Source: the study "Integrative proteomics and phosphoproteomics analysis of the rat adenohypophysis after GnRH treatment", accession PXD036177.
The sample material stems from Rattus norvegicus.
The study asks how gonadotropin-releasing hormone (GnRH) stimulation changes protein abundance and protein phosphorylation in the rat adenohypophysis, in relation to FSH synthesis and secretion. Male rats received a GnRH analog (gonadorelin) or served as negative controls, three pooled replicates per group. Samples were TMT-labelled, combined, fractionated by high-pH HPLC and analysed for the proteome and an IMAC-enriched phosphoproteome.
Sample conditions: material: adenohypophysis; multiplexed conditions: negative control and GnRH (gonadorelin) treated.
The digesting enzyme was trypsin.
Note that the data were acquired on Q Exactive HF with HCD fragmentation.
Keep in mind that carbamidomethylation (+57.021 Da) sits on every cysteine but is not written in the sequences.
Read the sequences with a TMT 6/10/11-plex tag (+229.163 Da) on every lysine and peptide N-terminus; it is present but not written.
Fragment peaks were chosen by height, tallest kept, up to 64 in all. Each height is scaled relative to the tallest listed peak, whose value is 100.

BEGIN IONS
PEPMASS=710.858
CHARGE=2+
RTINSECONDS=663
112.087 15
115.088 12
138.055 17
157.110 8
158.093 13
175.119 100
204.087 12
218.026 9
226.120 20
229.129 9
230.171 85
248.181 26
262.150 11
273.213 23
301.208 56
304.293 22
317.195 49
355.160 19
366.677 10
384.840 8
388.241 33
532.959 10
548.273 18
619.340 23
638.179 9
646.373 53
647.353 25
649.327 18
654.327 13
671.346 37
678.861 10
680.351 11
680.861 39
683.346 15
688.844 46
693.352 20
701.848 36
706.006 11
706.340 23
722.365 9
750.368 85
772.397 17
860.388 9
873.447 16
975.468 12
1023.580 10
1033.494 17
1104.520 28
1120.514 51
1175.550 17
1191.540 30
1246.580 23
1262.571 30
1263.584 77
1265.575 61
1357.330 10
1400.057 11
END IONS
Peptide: ASCTTPQEAAR (firm)
Elemental formula: C54[13C]4H98N17[15N]O21S
Intensity explained: 55%
Precursor neutral mass: 1419.701 Da
Specificity: one end was not made by the enzyme
Fragment assignments: 112.09: imm R-NH3, 157.11: y1-H2O, 158.09: y1-NH3, 175.12: y1, 226.12: internal PQ, 229.13: y2-NH3, 230.17: intact tag, 273.21: a1, 301.21: b1, 317.20: y3, 355.16: internal PQE, 388.24: b2, 548.27: b3, 649.33: b4, 654.33: y6-NH3, 671.35: y6, 701.85: precursor-H2O++, 750.37: b5, 772.40: y7, 873.45: y8, 975.47: b7, 1033.49: y9, 1104.52: b8, 1120.51: y10, 1175.55: b9, 1246.58: b10